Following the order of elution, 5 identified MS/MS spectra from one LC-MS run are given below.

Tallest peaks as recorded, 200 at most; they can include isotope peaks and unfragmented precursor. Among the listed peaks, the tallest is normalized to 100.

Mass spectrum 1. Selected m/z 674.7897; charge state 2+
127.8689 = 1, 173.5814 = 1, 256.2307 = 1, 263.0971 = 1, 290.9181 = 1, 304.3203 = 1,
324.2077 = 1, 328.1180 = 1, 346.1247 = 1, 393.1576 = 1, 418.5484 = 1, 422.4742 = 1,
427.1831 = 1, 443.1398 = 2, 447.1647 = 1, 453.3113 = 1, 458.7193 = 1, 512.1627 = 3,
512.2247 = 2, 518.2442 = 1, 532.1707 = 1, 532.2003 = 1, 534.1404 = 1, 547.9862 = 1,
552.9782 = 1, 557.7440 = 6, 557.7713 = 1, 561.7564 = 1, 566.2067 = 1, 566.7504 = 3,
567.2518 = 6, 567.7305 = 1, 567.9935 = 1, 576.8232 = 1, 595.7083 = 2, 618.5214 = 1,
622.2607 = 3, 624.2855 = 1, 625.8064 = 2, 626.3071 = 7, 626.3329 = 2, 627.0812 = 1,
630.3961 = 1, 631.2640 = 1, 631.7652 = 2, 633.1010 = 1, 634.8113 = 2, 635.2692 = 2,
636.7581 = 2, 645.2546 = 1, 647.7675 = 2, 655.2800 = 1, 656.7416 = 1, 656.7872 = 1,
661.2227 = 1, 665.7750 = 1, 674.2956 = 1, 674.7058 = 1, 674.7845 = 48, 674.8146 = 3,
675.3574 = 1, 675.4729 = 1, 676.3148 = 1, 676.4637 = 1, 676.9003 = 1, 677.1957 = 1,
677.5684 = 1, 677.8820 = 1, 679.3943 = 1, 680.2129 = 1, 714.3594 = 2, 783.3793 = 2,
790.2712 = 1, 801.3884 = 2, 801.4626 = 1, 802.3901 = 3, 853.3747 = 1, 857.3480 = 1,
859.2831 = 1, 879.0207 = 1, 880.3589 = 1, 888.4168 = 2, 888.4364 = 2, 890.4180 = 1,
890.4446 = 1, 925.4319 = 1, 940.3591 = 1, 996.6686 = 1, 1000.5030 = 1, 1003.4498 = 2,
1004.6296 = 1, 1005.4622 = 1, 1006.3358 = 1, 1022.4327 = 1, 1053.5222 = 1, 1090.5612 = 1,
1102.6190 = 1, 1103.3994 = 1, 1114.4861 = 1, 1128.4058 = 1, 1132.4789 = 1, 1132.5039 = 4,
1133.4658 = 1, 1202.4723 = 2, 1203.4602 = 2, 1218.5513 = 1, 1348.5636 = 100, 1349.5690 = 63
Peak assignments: b_3-H2O at 328.1180; b_3 at 346.1247; b_4-H2O at 443.1398; y_9-H2O++ at 557.7440; y_9++ at 566.7504; y_10-H2O++ at 622.2607; precursor-H3PO4++ at 625.8064; y_10++ at 631.2640; precursor-H2O++ at 665.7750; precursor++ at 674.7845; y_5 at 714.3594; y_6-H2O at 783.3793; y_6 at 801.3884; y_7 at 888.4168; y_8 at 1003.4498; b_8 at 1006.3358; b_9 at 1103.3994; y_9-H2O at 1114.4861; y_9 at 1132.5039; b_10 at 1202.4723; precursor at 1348.5636; precursor isotope at 1349.5690
Proposed sequence: SEEDSSY[Phospho]KPVK 99%
Modifications: phosphorylation on Y7
Precursor error: +3.9 ppm
Cleavages seen: 9 of 10
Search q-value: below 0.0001
Protein: Nipped-B-like protein (NIPBL, Q6KC79)
Protein's organism: Homo sapiens
Observed mass: 1347.565 Da
Order not shown by the fragments: Y7-K8

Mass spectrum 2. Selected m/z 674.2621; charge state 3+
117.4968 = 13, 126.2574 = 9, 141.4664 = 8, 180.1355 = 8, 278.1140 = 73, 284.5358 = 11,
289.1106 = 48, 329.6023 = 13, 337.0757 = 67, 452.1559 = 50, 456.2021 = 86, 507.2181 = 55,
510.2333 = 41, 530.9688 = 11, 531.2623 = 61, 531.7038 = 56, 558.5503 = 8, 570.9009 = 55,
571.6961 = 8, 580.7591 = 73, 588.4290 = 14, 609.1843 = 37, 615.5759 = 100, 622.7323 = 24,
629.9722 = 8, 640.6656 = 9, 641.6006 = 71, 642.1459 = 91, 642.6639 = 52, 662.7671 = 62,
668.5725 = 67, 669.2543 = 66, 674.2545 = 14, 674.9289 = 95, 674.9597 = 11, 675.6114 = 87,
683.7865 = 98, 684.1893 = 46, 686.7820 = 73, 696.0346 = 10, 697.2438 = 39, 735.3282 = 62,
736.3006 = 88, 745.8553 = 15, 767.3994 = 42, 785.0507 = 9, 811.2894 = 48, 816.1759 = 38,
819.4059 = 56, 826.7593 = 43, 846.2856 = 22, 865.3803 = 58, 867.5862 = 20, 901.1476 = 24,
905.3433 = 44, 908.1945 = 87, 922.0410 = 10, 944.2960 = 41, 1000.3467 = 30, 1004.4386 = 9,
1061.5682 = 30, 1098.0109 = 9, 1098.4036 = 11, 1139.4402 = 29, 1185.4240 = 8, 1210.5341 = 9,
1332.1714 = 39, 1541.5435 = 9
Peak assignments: b_3 at 452.1559; precursor-H3PO4+++ at 641.6006; precursor+++ at 674.2545; y_12-H3PO4++ at 686.7820; y_5 at 697.2438; y_7 at 905.3433; b_9-H2O at 1098.4036; y_9 at 1139.4402
Proposed sequence: C[Carbamidomethyl]QYVGNC[Carbamidomethyl]SFAHS[Phospho]PEER 90%
Modifications: carbamidomethylation on C1, carbamidomethylation on C7 and phosphorylation on S12
Precursor error: +2.0 ppm
Cleavages seen: 4 of 15
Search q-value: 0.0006
Observed mass: 2019.764 Da
Order not shown by the fragments: C1-Y3, V4-C7, S8-F9, A10-H11, S12-R16

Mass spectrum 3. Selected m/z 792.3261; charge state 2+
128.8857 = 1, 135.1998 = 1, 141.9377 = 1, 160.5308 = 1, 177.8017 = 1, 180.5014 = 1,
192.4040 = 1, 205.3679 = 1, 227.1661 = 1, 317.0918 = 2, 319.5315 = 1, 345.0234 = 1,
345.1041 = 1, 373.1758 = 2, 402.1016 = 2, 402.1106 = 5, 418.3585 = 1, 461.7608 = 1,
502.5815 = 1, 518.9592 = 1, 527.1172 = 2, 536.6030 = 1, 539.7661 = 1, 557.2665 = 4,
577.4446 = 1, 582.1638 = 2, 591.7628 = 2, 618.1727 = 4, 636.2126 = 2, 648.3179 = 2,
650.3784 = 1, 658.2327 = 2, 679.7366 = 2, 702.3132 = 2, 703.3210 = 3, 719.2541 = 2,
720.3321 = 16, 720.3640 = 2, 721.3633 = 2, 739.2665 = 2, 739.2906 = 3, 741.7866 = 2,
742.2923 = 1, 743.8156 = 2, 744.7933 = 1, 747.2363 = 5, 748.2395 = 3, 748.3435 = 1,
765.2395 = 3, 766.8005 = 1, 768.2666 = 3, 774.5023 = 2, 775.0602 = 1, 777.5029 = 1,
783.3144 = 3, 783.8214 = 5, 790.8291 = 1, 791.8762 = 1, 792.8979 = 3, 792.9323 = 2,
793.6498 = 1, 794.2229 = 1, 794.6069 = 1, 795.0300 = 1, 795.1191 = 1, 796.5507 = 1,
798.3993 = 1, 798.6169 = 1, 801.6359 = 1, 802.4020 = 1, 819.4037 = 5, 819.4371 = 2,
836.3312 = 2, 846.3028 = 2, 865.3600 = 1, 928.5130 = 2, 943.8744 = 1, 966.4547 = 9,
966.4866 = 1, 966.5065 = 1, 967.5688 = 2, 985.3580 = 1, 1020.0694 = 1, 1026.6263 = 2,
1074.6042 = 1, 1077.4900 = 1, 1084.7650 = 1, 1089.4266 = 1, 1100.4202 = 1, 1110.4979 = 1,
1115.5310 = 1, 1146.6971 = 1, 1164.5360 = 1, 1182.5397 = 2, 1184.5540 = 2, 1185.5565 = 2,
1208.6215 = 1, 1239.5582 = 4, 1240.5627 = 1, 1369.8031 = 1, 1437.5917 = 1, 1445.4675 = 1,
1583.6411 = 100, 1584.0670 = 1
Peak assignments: a_2 at 317.0918; b_3 at 402.1016; y_5 at 557.2665; y_10++ at 591.7628; b_5 at 618.1727; y_6-H2O at 702.3132; b_12++ at 719.2541; y_6 at 720.3321; y_12++ at 741.7866; y_12++ isotope at 742.2923; b_6-H2O at 747.2363; b_6-H2O isotope at 748.2395; b_6 at 765.2395; precursor-H2O++ at 783.3144; precursor-NH3++ at 783.8214; y_7 at 819.4037; b_7-H2O at 846.3028; y_8 at 966.4547; y_9-H2O at 1077.4900; y_10-H2O at 1164.5360; y_10 at 1182.5397; y_11 at 1239.5582; y_11 isotope at 1240.5627
Proposed sequence: TY[Phospho]GSEFVYSDHAK 98%
Modifications: phosphorylation on Y2
Precursor error: +2.2 ppm
Cleavages seen: 8 of 12
Protein: DnaJ homolog subfamily C member 13 (DNAJC13, O75165)
Protein's organism: Homo sapiens
Observed mass: 1582.638 Da
Order not shown by the fragments: S4-E5, S9-A12

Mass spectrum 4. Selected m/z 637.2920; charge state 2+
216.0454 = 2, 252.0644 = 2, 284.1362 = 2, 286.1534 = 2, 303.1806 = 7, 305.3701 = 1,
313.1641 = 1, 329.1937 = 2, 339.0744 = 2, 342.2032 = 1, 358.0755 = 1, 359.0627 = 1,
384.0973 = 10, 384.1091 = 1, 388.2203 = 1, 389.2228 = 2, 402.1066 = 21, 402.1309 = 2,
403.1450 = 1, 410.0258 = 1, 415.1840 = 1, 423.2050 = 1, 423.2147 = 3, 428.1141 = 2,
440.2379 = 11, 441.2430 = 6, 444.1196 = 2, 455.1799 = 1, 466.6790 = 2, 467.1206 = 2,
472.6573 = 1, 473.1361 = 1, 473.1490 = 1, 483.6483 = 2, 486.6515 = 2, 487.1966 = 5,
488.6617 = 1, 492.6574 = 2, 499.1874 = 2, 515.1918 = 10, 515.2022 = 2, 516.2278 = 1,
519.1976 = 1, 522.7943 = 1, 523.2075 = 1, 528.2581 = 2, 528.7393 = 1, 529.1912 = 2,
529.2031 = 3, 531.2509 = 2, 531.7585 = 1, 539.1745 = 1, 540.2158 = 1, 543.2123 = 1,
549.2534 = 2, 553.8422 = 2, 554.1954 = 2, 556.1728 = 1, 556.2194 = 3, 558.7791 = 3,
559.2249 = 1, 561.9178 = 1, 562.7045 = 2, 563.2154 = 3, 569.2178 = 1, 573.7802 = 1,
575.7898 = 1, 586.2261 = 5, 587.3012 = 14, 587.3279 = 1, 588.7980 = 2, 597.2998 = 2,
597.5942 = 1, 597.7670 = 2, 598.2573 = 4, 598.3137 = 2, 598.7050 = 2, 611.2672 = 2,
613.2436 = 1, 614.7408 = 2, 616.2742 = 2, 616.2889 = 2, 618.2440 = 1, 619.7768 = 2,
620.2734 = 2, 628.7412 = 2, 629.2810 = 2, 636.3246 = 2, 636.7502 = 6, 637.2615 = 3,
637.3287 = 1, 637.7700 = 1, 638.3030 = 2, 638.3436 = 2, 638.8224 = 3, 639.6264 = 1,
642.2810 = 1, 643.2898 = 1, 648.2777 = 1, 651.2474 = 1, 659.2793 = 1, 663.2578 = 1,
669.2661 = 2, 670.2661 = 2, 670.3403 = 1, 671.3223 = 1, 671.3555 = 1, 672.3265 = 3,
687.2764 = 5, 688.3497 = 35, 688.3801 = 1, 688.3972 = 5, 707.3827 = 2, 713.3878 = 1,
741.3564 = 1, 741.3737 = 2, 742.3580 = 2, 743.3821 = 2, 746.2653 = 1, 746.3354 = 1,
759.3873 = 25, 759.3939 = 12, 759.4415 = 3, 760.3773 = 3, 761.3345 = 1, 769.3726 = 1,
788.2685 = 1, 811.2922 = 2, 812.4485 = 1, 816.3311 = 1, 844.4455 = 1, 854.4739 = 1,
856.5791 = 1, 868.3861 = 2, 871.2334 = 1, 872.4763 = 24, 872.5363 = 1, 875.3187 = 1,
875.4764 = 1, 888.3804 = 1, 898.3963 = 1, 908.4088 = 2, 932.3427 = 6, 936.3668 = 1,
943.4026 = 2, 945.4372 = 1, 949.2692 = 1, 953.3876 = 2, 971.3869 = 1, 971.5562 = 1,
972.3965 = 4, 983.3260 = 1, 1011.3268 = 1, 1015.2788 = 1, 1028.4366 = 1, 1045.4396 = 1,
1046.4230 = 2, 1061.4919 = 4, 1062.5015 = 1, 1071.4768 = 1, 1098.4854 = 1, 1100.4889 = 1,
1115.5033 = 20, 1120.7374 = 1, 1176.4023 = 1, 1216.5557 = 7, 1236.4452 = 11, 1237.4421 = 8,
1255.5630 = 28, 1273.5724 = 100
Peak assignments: y_2-NH3 at 286.1534; y_2 at 303.1806; b_3-H2O at 384.0973; b_3 at 402.1066; y_3-NH3 at 423.2147; y_3 at 440.2379; y_3 isotope at 441.2430; a_4 at 487.1966; b_4 at 515.1918; internal TY[Phospho]LA at 529.2031; y_8-H2O++ at 549.2534; b_5 at 586.2261; y_4 at 587.3012; a_6 at 659.2793; b_6-H2O at 669.2661; b_6-H2O isotope at 670.2661; y_5-H2O at 670.3403; y_5-NH3 at 671.3223; b_6 at 687.2764; y_5 at 688.3497; y_6-H2O at 741.3737; y_6-NH3 at 742.3580; y_6 at 759.3873; b_7-H2O at 816.3311; y_7-H2O at 854.4739; y_7 at 872.4763; b_8-H2O at 953.3876; y_8-NH3 at 1098.4854; y_8 at 1115.5033; y_9 at 1216.5557; precursor at 1273.5724
Proposed sequence: GTY[Phospho]LATFHQR 99%
Modifications: phosphorylation on Y3
Precursor error: +3.3 ppm
Cleavages seen: 8 of 9
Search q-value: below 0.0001
Protein: Eukaryotic translation initiation factor 3 subunit B (EIF3B, P55884)
Protein's organism: Homo sapiens
Observed mass: 1272.569 Da
Order not shown by the fragments: Q9-R10

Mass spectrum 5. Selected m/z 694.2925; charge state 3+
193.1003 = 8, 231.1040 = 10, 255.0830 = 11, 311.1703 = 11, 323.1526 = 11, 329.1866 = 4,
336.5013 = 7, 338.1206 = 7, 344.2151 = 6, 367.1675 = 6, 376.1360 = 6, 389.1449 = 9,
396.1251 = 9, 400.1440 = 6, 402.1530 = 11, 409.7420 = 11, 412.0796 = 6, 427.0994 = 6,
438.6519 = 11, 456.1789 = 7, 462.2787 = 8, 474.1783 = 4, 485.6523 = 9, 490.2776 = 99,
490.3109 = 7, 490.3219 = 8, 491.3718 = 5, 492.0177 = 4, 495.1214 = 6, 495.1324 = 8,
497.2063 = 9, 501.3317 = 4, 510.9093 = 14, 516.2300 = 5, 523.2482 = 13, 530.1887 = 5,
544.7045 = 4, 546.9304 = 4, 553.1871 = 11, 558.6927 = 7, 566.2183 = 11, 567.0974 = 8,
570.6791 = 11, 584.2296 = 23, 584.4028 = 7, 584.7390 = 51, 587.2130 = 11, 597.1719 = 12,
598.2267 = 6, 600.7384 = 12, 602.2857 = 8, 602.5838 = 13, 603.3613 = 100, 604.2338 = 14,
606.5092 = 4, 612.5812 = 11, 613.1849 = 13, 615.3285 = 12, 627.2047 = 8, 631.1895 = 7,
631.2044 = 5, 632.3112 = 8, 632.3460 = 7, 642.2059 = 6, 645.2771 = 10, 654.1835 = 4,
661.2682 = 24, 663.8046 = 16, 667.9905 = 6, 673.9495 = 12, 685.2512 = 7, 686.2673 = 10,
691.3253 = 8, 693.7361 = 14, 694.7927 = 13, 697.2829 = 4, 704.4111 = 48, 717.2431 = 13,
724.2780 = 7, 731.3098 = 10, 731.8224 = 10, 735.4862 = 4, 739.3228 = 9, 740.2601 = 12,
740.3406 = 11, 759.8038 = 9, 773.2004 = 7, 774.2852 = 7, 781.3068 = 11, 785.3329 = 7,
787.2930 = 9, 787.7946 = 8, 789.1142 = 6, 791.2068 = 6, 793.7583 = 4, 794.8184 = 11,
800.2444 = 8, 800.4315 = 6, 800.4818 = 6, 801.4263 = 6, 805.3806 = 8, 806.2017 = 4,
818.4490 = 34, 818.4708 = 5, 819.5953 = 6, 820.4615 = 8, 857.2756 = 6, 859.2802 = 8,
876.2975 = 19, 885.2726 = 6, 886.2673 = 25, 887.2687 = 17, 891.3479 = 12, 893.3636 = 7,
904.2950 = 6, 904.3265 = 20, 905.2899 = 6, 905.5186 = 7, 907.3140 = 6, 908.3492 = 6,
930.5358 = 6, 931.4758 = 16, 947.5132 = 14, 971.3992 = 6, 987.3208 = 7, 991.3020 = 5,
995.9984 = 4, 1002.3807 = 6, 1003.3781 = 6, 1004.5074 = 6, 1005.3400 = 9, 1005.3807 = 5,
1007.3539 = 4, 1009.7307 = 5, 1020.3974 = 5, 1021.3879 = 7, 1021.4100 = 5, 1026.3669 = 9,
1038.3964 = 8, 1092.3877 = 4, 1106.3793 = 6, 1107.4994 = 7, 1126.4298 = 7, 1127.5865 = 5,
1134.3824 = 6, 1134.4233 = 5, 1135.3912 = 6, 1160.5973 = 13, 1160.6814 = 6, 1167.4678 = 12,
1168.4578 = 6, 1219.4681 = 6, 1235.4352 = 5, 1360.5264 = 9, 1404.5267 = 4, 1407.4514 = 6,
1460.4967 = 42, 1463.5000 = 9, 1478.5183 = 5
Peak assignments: b_3 at 389.1449; y_4 at 490.2776; b_5-NH3 at 587.2130; y_5 at 603.3613; b_5 at 604.2338; b_6 at 661.2682; y_6 at 704.4111; y_12++ at 739.3228; y_7-NH3 at 801.4263; y_7 at 818.4490; a_7 at 876.2975; b_7 at 904.2950; b_8-H2O at 987.3208; b_8 at 1005.3400; b_9 at 1134.3824; b_9 isotope at 1135.3912; b_12-H2O at 1460.4967; b_12 at 1478.5183
Proposed sequence: LDC[Carbamidomethyl]SQGY[Phospho]TEENTIFAPR 98%
Modifications: carbamidomethylation on C3 and phosphorylation on Y7
Precursor error: -2.5 ppm
Cleavages seen: 10 of 16
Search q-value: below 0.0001
Protein: Protein PBDC1 (PBDC1, Q9BVG4)
Protein's organism: Homo sapiens
Observed mass: 2079.856 Da
Order not shown by the fragments: L1-C3, S4-Q5, F14-R17

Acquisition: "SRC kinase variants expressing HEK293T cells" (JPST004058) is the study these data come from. organism=Homo sapiens. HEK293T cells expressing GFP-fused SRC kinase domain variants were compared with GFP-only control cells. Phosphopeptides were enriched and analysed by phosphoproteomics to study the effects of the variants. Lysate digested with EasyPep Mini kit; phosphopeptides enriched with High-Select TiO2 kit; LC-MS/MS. Sample conditions: strain: HEK293T; material: cell lysate; extract: TiO2 phosphopeptide enrichment. The sample was digested using trypsin.